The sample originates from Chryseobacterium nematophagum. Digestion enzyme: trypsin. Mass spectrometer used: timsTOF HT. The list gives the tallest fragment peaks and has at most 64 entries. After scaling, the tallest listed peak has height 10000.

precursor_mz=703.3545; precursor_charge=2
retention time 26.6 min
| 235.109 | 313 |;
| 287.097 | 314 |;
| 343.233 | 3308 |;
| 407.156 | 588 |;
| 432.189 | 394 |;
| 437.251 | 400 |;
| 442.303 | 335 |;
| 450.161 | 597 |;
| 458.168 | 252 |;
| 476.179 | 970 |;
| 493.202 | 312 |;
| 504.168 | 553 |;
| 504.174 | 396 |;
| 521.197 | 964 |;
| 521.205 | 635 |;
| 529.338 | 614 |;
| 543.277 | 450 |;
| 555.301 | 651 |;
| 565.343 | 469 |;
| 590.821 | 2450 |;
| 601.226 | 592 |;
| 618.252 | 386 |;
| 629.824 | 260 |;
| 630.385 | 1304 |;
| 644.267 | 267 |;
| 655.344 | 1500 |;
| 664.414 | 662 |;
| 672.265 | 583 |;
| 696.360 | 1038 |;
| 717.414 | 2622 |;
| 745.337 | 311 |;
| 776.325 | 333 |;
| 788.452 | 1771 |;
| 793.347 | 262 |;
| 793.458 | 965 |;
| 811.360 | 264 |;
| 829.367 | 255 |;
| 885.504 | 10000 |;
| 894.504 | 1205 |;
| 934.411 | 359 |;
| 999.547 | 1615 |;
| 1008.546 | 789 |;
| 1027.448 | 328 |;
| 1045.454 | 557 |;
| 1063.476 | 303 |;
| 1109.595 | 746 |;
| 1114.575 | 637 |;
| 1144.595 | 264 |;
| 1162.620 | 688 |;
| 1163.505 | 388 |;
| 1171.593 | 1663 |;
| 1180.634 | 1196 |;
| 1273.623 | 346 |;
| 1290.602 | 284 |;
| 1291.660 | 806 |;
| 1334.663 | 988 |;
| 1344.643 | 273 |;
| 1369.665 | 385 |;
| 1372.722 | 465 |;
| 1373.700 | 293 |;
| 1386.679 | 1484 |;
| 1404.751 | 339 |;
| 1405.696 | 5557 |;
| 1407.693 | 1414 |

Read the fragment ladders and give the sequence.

Neutral mass 1404.694 Da (precursor m/z 703.3545, 2+).

y series | from C-terminus | start H2O + H+ (19.018):
y? 343.233: +324.215 = residues left unassigned
y? 442.303: +99.070 = V
y? 529.338: +87.035 = S
y? 630.385: +101.047 = T
y? 717.414: +87.029 = S
y? 788.452: +71.038 = A
y? 885.504: +97.052 = P
y? 999.547: +114.043 = N
y? 1114.575: +115.028 = D
y? 1171.593: +57.018 = G
y? 1334.663: +163.070 = Y
Remaining mass between the last y ion and MH+: 71.04 = A

The b-ion series, read from the N-terminus, with a start of 1.007 (one proton):
b2 235.109: +234.102 = a gap that could be A + Y, or F + S, or H + P
b4 407.156: +172.047 = a gap that could be D + G
b5 521.197: +114.041 = N
b6 618.252: +97.055 = P
b8 776.325: +158.073 = a gap that could be A + S, or G + T
b? 1063.476: +287.151 = a gap that could be M + R
Spacing between the final b ion and MH+ minus water: 324.22 = residues left unassigned

Result: AYGDNPASTSV(324.215 Da), incomplete where a mass is shown.

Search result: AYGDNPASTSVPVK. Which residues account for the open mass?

PVK weighs 324.216, for the gap of 324.215.
Total: 1404.689 Da calculated, 1404.694 Da from the precursor.

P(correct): 0.99
Ion assignments:
b2	235.109
GDN internal	287.097
y3	343.233
b4	407.156
y4	442.303
YGDN internal	450.161
a5	493.202
b5-NH3	504.174
b5	521.197
y5	529.338
PASTSV internal	543.277
b6-NH3	601.226
b6	618.252
y6	630.385
b7-NH3	672.265
y7	717.414
b8	776.325
y8	788.452
y9	885.504
y10	999.547
b11-H2O	1045.454
b11	1063.476
y11	1114.575
y12	1171.593
y13	1334.663
precursor	1405.696